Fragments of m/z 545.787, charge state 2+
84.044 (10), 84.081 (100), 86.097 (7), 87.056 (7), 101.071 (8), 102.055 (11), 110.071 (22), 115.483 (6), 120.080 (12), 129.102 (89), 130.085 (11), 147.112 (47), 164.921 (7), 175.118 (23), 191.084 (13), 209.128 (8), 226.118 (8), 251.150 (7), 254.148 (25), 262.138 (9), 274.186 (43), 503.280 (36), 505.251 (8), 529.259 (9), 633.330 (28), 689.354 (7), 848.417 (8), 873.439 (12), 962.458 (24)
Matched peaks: 147.112 is y1+, 633.330 is y5+, 848.417 is y7+, 962.458 is y8+, 129.102 is y1-H2O+, 130.085 is y1-NH3+, 226.118 is b2-NH3+, 84.044 is immonium Q-NH3, 84.081 is immonium K-NH3, 87.056 is immonium N, 101.071 is immonium Q, 120.080 is immonium F
Interpretation: KNQSPQNFK, 99%
Formula: C47H75N15O15
Matched intensity: 58%
Bond coverage: 4 of 8
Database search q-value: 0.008
Source protein: Protein LSM12 (LSM12, P38828)
Location: 44-52
Taxon: Saccharomyces cerevisiae
Precursor neutral mass: 1089.559 Da
Order taken from the database: Q3-S4, P5-F8

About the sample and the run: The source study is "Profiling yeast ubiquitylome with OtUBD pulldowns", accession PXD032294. The sample is from Saccharomyces cerevisiae. Conditions of this sample: material: whole cell lysate, affinity pulldown eluate; medium: YPD; time: mid-exponential phase. Proteolysis was carried out with trypsin. Acquisition instrument: Q Exactive.